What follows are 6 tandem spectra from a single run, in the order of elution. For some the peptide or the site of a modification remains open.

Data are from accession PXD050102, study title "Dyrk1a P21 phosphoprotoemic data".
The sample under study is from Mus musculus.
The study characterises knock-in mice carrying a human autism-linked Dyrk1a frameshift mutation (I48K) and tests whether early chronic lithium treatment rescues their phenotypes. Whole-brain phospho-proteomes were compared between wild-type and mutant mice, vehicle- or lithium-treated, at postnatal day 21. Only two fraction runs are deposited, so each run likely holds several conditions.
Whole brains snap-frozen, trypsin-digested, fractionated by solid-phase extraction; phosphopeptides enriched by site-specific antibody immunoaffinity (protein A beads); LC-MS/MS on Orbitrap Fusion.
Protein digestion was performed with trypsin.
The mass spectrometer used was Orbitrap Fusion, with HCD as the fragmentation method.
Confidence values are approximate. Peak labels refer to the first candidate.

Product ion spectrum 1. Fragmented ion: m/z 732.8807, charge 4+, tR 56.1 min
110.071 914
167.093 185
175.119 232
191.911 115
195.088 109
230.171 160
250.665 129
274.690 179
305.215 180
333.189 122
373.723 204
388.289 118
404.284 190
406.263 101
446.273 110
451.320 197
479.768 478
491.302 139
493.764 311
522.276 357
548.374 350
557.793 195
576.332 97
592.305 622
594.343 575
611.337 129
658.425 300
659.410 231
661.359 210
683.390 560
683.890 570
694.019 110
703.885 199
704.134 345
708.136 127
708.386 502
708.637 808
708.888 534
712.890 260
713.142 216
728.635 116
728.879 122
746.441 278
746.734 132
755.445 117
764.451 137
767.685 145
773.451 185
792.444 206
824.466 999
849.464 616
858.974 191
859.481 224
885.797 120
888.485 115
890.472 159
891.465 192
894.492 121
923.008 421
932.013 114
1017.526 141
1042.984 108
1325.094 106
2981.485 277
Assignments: 175.12 is y1, 333.19 is y3, 446.27 is y4, 658.43 is y6, 773.45 is y7, 888.49 is y8, 1017.53 is y9, 694.02 is y16+++, 406.26 is b1, 594.34 is b3, 792.44 is b5, 849.46 is b6, 493.76 is b7++, 522.28 is b8++, 557.79 is b9++, 755.45 is y7-H2O, 858.97 is y13-H3PO4++, 894.49 is y14-H3PO4++, 923.01 is y15-H3PO4++, 576.33 is b3-H2O, 592.31 is b10-H2O++, 764.45 is a5, 708.39 is parent-H3PO4++++, 167.09 is internal GH-CO, 195.09 is internal GH, 110.07 is imm. H, 305.22 is cleaved tag, 708.64 is parent-H3PO4++++ isotope, 708.89 is parent-H3PO4++++ 2nd isotope, 859.48 is y13-H3PO4++ isotope
Putative peptide: [+304.2071]-TSTPTGHGASPT[+79.9663]K[+304.2071]Q[+0.9840]DDLVISAR (probable)

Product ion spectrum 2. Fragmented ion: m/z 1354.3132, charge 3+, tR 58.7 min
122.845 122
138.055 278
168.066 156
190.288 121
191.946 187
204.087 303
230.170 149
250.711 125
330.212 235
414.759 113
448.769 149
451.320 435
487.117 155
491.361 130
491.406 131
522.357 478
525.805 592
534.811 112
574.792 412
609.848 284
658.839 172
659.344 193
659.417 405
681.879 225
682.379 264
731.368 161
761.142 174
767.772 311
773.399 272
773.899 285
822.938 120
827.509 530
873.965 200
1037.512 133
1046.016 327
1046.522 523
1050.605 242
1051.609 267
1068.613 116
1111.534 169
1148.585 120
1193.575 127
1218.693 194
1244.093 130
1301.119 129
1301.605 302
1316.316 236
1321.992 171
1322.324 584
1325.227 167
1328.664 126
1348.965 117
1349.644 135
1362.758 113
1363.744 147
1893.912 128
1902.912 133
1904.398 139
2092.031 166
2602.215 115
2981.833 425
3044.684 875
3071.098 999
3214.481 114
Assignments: 451.32 is y1, 522.36 is y2, 659.42 is y3, 330.21 is y3++, 827.51 is y5, 1148.59 is y8, 574.79 is y8++, 658.84 is y10++, 773.40 is b11++, 822.94 is b12++, 1046.02 is b16++, 1111.53 is b17++, 1301.12 is b20++, 448.77 is y6-H3PO4++, 1050.61 is y8-H3PO4, 525.81 is y8-H3PO4++, 1218.69 is y10-H3PO4, 609.85 is y10-H3PO4++, 1362.76 is y12-H3PO4, 681.88 is y12-H3PO4++, 1037.51 is b16-NH3++, 659.34 is y10++ isotope, 682.38 is y12-H3PO4++ isotope, 773.90 is b11++ isotope, 1046.52 is b16++ isotope, 1051.61 is y8-H3PO4 isotope
Putative peptide: [+304.2071]-NRPETSLNQSNVTTEDMYTN[+0.9840]GSPAPGS[+79.9663]PAHAK[+304.2071] (likely); alternatively [+304.2071]-N[+0.9840]RPETSLNQSNVTTEDMYTNGSPAPGS[+79.9663]PAHAK[+304.2071] (unlikely)

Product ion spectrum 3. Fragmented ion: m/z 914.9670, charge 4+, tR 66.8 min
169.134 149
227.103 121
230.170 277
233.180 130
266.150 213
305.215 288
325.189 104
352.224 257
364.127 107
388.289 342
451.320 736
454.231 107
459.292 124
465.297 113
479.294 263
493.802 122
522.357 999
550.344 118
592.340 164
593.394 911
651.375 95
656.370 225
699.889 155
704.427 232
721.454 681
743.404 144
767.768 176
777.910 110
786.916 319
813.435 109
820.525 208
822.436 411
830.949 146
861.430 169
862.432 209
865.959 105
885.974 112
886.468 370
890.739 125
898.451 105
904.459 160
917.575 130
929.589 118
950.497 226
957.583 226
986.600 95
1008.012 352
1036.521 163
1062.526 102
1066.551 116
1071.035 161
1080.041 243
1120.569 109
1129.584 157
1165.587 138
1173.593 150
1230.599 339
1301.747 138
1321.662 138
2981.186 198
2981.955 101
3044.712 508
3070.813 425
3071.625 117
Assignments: 451.32 is y1, 522.36 is y2, 593.39 is y3, 721.45 is y4, 820.53 is y5, 917.58 is y6, 459.29 is y6++, 957.58 is b6, 479.29 is b6++, 592.34 is b8++, 656.37 is b9++, 699.89 is b10++, 743.40 is b11++, 786.92 is b12++, 822.44 is b13++, 886.47 is b14++, 950.50 is b15++, 1008.01 is b16++, 1036.52 is b17++, 1080.04 is b18++, 1230.60 is b21++, 704.43 is y4-NH3, 986.60 is y7-H3PO4, 493.80 is y7-H3PO4++, 550.34 is y8-H3PO4++, 1301.75 is y10-H3PO4, 651.38 is y10-H3PO4++, 777.91 is b12-H2O++, 813.44 is b13-H2O++, 1071.04 is b18-H2O++, 1120.57 is b19-H2O++, 1321.66 is b23-H3PO4++, 929.59 is a6, 227.10 is internal PE, 325.19 is internal PVQ, 364.13 is internal S[+79.9663]PV, 305.22 is cleaved tag
Putative peptide: [+304.2071]-ARPSQLPEQSSSAQQN[+0.9840]GSVSDIS[+79.9663]PVQAAK[+304.2071] (probable)

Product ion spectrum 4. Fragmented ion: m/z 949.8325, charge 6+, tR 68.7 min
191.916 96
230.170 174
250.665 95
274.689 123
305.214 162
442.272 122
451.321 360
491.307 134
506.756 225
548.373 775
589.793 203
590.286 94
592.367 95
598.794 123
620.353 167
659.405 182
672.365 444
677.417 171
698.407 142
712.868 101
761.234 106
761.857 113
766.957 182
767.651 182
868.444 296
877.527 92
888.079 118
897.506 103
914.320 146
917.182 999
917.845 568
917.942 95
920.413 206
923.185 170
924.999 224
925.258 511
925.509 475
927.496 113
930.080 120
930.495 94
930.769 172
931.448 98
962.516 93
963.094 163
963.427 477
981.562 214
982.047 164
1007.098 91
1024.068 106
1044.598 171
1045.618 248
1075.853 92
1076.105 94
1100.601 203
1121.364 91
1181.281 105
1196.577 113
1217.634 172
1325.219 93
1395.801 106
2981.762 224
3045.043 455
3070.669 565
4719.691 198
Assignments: 451.32 is y1, 877.53 is y5, 1045.62 is y7, 1044.60 is y14++, 1100.60 is y22+++, 442.27 is b1, 672.37 is b3, 506.76 is b6++, 1196.58 is b8-H3PO4, 598.79 is b8-H3PO4++, 305.21 is cleaved tag
Putative peptide: [+304.2071]-HTEPNETT[+79.9663]PLTEPEK[+304.2071]GPVETK[+304.2071]S[+79.9663]EPPESEAK[+304.2071]PAPTEVK[+304.2071] selected as M+2 (unlikely); alternatively [+304.2071]-HTEPNETT[+79.9663]PLT[+79.9663]EPEK[+304.2071]GPVETK[+304.2071]SEPPESEAK[+304.2071]PAPTEVK[+304.2071] selected as M+2 (unlikely); alternatively [+304.2071]-HTEPNETT[+79.9663]PLTEPEK[+304.2071]GPVET[+79.9663]K[+304.2071]SEPPESEAK[+304.2071]PAPTEVK[+304.2071] selected as M+2 (unlikely)
Localization is not certain.

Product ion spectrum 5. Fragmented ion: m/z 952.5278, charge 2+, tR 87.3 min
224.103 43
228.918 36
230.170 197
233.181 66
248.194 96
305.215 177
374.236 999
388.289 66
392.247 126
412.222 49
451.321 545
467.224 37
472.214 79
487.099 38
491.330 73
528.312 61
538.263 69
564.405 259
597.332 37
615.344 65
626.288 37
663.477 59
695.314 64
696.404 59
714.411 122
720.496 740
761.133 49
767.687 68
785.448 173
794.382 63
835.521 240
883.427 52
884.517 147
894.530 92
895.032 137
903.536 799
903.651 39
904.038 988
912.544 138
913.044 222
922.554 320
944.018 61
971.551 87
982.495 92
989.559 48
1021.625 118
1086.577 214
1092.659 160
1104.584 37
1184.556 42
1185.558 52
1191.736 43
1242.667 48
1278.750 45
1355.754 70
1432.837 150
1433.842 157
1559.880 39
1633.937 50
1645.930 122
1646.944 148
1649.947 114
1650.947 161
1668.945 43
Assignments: 451.32 is y1, 564.41 is y2, 663.48 is y3, 720.50 is y4, 472.21 is b1, 626.29 is b3, 883.43 is b6, 982.50 is b7, 528.31 is b3-H3PO4, 615.34 is b4-H3PO4, 695.31 is b4-H2O, 714.41 is b5-H3PO4, 794.38 is b5-H2O, 785.45 is b6-H3PO4, 884.52 is b7-H3PO4, 971.55 is b8-H3PO4, 412.22 is internal PGSVA, 305.22 is cleaved tag
Putative peptide: [+304.2071]-S[+79.9663]PGSVAVSNGVIK[+304.2071] selected as M+1 (probable)

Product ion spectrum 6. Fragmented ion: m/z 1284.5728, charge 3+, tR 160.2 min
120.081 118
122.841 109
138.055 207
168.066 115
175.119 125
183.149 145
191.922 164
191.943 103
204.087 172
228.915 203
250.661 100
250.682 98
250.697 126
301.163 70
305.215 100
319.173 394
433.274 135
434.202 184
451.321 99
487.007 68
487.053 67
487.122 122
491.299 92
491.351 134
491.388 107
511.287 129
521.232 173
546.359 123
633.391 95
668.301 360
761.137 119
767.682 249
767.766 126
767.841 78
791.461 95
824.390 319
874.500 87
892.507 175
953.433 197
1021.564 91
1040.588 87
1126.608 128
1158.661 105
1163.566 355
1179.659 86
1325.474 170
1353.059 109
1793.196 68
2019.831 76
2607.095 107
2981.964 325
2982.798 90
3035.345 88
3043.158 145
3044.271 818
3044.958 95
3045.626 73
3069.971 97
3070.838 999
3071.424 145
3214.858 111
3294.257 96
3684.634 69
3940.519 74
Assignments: 175.12 is y1, 319.17 is y3, 434.20 is y4, 521.23 is y5, 668.30 is y6, 824.39 is y8, 953.43 is y9, 1163.57 is y11, 433.27 is b1, 546.36 is b2, 633.39 is b3, 791.46 is b5, 892.51 is b6, 1126.61 is b8, 301.16 is y3-H2O, 874.50 is b6-H2O, 1021.56 is b7-H2O, 120.08 is imm. F, 305.22 is cleaved tag
Putative peptide: [+304.2071]-QLSSATFSS[+79.9663]AFSDNGLDSDDEEPIEGVFSN[+0.9840]GSR selected as M+1 (probable)